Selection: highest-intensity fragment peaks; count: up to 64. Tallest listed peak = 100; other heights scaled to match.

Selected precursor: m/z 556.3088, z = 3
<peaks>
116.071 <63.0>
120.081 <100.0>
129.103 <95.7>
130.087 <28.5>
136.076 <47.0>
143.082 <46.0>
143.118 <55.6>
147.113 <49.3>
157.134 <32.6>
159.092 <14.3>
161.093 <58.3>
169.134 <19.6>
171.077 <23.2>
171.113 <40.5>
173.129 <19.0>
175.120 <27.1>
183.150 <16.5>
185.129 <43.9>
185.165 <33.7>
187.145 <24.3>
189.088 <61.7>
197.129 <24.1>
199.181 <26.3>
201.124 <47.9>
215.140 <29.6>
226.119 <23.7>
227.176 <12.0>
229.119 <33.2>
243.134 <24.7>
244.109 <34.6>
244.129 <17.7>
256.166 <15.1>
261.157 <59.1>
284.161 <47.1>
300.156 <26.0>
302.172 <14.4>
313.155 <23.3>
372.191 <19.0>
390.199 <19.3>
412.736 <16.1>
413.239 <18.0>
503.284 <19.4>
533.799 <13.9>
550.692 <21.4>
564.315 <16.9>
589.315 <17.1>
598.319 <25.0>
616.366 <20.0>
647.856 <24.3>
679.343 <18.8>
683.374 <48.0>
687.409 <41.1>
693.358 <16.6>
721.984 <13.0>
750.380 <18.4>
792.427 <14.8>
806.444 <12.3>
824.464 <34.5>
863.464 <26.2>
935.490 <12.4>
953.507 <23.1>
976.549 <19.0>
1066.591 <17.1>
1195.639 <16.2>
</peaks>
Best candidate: STIAVEIEHALLENK (confident, 99%)
Mods: none | Precursor error: +6.5 ppm | Share of listed intensity explained: 45% | Order not fixed by the main ion series: S1-T2
Fragment ions:
<peaks>
116.071 <63.0> <?>
120.081 <100.0> <?>
129.103 <95.7> <y1-H2O>
130.087 <28.5> <y1-NH3>
136.076 <47.0> <?>
143.082 <46.0> <?>
143.118 <55.6> <?>
147.113 <49.3> <y1>
157.134 <32.6> <?>
159.092 <14.3> <?>
161.093 <58.3> <a2>
169.134 <19.6> <?>
171.077 <23.2> <b2-H2O>
171.113 <40.5> <?>
173.129 <19.0> <?>
175.120 <27.1> <?>
183.150 <16.5> <?>
185.129 <43.9> <?>
185.165 <33.7> <?>
187.145 <24.3> <?>
189.088 <61.7> <b2>
197.129 <24.1> <?>
199.181 <26.3> <?>
201.124 <47.9> <?>
215.140 <29.6> <?>
226.119 <23.7> <?>
227.176 <12.0> <?>
229.119 <33.2> <?>
243.134 <24.7> <?>
244.109 <34.6> <?>
244.129 <17.7> <y2-NH3>
256.166 <15.1> <?>
261.157 <59.1> <y2>
284.161 <47.1> <b3-H2O>
300.156 <26.0> <AVE internal>
302.172 <14.4> <b3>
313.155 <23.3> <?>
372.191 <19.0> <y3-H2O>
390.199 <19.3> <y3>
412.736 <16.1> <y7++>
413.239 <18.0> <IAVE internal>
503.284 <19.4> <y4>
533.799 <13.9> <y9++>
550.692 <21.4> <?>
564.315 <16.9> <?>
589.315 <17.1> <y10-H2O++>
598.319 <25.0> <y10++>
616.366 <20.0> <y5>
647.856 <24.3> <y11++>
679.343 <18.8> <?>
683.374 <48.0> <y12++>
687.409 <41.1> <y6>
693.358 <16.6> <?>
721.984 <13.0> <?>
750.380 <18.4> <?>
792.427 <14.8> <?>
806.444 <12.3> <?>
824.464 <34.5> <y7>
863.464 <26.2> <?>
935.490 <12.4> <y8-H2O>
953.507 <23.1> <y8>
976.549 <19.0> <?>
1066.591 <17.1> <y9>
1195.639 <16.2> <y10>
</peaks>

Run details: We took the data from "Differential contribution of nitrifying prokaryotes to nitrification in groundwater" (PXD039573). Digestion of the proteins employed trypsin. The peptide ions were fragmented by HCD; the mass spectrometer was Q Exactive HF.